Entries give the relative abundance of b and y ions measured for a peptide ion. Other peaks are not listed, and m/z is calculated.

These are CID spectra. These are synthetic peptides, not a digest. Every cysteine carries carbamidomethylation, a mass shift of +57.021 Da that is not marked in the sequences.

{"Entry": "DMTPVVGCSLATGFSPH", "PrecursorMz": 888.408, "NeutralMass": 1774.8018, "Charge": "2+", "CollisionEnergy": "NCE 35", "mz_array": [340.16,348.12,487.23,544.24,643.31,645.30,666.32,700.33,714.85,716.34,765.37,829.42,830.89,860.36,916.45,947.40,1060.48,1076.48,1131.52,1133.50,1232.57,1289.59,1331.64,1428.69,1436.65,1523.69,1620.74], "intensity_array": [9,2,2,15,12,15,2,3,100,16,17,8,8,27,9,4,7,9,9,45,25,3,2,8,19,3,1], "label": ["y3","b3","y4","b5","b6","y6","y13++","b7","y14++","y7","y15++","y8","y16++","b8","y9","b9","b10","y10","b11","y11","y12","b13","y13","y14","b14","b15","b16"]}

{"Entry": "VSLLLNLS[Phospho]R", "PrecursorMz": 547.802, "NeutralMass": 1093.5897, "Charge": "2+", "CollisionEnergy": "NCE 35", "mz_array": [175.12,187.11,300.19,342.12,398.21,413.28,454.75,455.20,526.36,569.24,640.40,682.33,753.49,795.41,908.50,920.49,995.53], "intensity_array": [4,9,18,17,2,50,43,21,55,73,11,100,10,47,24,1,9], "label": ["y1","b2","b3","y2","y6++","b4","y7++","y3","b5","y4","b6","y5","b7","y6","y7","b8","y8"]}

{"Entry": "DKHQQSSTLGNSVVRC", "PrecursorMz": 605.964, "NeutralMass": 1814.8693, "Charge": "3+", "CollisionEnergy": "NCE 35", "mz_array": [179.05,244.13,310.66,319.16,335.15,367.68,381.19,396.20,406.19,434.22,452.74,456.71,503.26,509.25,513.25,533.29,541.76,546.78,590.29,620.32,637.31,642.30,654.32,691.84,718.35,724.34,734.36,741.37,786.88,791.38,811.37,819.42,850.93,904.47,912.42,1005.51,1025.50,1082.52,1092.55,1179.58], "intensity_array": [3,4,2,2,22,2,3,4,4,54,7,9,3,10,48,50,24,23,18,41,11,19,5,31,9,8,41,29,20,100,11,53,1,15,9,4,7,5,3,2], "label": ["y1","b2","y5++","b5++","y2","y6++","b3","y7++","b7++","y3","y8++","b8++","y9++","b4","b9++","y4","b10++","y10++","y11++","y5","b5","b12++","y12++","b13++","y13++","b6","y6","b14++","y14++","y7","b7","b15++","y15++","y8","b8","y9","b9","b10","y10","y11"]}

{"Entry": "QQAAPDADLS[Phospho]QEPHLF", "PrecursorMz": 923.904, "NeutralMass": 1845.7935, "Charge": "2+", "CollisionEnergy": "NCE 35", "mz_array": [328.16,399.20,416.23,513.28,618.77,642.32,676.28,682.32,724.81,760.33,770.38,795.85,797.34,859.87,910.43,937.38,1050.47,1165.49,1236.53,1334.53,1351.56,1431.58,1448.61,1519.65,1590.68], "intensity_array": [3,16,7,46,7,24,100,4,93,31,9,32,9,7,6,12,14,13,21,16,25,2,85,18,6], "label": ["b3","b4","y3","y4","y10++","y5","y11++","b7","y12++","y13++","y6","y14++","b8","y15++","b9","y7","y8","y9","y10","b12","y11","b13","y12","y13","y14"]}

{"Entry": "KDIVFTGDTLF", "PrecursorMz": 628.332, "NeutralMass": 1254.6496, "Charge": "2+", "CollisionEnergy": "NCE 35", "mz_array": [244.13,279.17,357.21,380.22,438.73,456.28,489.25,495.24,545.79,552.27,603.35,653.31,704.40,761.42,800.38,876.45,899.45,977.49,1090.58], "intensity_array": [6,10,10,2,5,56,22,4,49,14,64,45,32,5,55,12,11,51,100], "label": ["b2","y2","b3","y3","b8++","b4","b9++","y4","b10++","y5","b5","y6","b6","b7","y7","b8","y8","b9","b10"]}

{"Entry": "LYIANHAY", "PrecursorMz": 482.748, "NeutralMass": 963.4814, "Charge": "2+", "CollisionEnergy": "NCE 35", "mz_array": [182.08,253.12,277.15,344.67,390.24,392.21,426.21,461.28,504.22,575.32,688.34,712.38,783.41,851.40], "intensity_array": [8,2,49,8,15,5,4,5,9,38,100,2,8,4], "label": ["y1","y2","b2","y6++","b3","b7++","y7++","b4","y4","b5","y6","b6","b7","y7"]}

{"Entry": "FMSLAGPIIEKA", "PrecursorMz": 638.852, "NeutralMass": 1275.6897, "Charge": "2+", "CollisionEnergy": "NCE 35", "mz_array": [218.15,347.19,366.15,460.28,479.23,550.27,573.36,594.33,607.29,670.41,727.43,798.47,817.43,911.56,930.51,1059.55], "intensity_array": [7,13,16,17,12,53,1,4,21,25,100,38,20,26,28,34], "label": ["y2","y3","b3","y4","b4","b5","y5","b11++","b6","y6","y7","y8","b8","y9","b9","b10"]}

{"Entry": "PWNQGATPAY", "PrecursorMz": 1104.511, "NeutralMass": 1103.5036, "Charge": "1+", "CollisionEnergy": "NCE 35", "mz_array": [350.17,398.18,451.22,522.26,526.24,579.28,583.26,654.30,707.34,755.35,821.38,852.40,923.44,1007.46], "intensity_array": [7,22,3,3,34,5,5,19,7,66,16,12,100,5], "label": ["y3","b3","y4","y5","b4","y6","b5","b6","y7","b7","y8","b8","b9","y9"]}

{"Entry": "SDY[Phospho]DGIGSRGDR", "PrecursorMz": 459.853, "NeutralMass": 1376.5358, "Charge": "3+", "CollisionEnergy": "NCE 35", "mz_array": [175.12,203.07,295.65,324.16,347.17,380.71,409.22,446.10,466.73,561.12,588.25,602.22,618.14,645.76,647.32], "intensity_array": [10,10,1,24,1,4,56,6,11,6,100,4,1,32,2], "label": ["y1","b2","y5++","y6++","y3","y7++","y8++","b3","y9++","b4","y10++","b11++","b5","y11++","y6"]}

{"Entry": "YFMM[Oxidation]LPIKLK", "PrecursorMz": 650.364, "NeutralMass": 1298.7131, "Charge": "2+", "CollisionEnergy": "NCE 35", "mz_array": [260.20,311.14,388.29,429.78,442.18,495.30,501.38,520.77,568.83,577.31,589.21,598.43,702.30,711.51,799.35,858.55,912.44,989.59,1040.53,1136.66,1153.61], "intensity_array": [8,35,14,3,14,86,8,11,57,11,24,100,22,49,11,46,16,81,11,5,30], "label": ["y2","b2","y3","y7++","b3","y8++","y4","b8++","y9++","b9++","b4","y5","b5","y6","b6","y7","b7","y8","b8","y9","b9"]}

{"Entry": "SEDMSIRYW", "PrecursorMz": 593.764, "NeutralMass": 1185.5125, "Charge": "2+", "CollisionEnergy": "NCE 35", "mz_array": [205.10,217.08,332.11,368.16,410.19,463.15,485.73,491.72,524.26,550.18,637.35,663.27,724.38,819.37,855.42,970.45,982.43], "intensity_array": [30,30,57,67,3,25,9,9,91,29,57,17,100,84,30,93,71], "label": ["y1","b2","b3","y2","b7++","b4","y7++","b8++","y3","b5","y4","b6","y5","b7","y6","y7","b8"]}

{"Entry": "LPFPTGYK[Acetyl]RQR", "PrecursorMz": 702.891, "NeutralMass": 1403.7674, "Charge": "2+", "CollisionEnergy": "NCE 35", "mz_array": [211.14,303.18,358.21,425.24,455.27,459.28,473.76,524.29,556.31,597.82,613.33,615.84,629.38,646.35,776.40,792.45,849.47,946.50,950.52,1047.57,1102.60,1194.64,1230.66,1291.69], "intensity_array": [8,15,14,5,3,4,3,100,6,63,3,16,27,90,7,4,9,5,4,40,19,13,28,1], "label": ["b2","y2","b3","y6++","b4","y3","b8++","y8++","b5","y9++","b6","b10++","y4","y10++","b7","y5","y6","b8","y7","y8","b9","y9","b10","y10"]}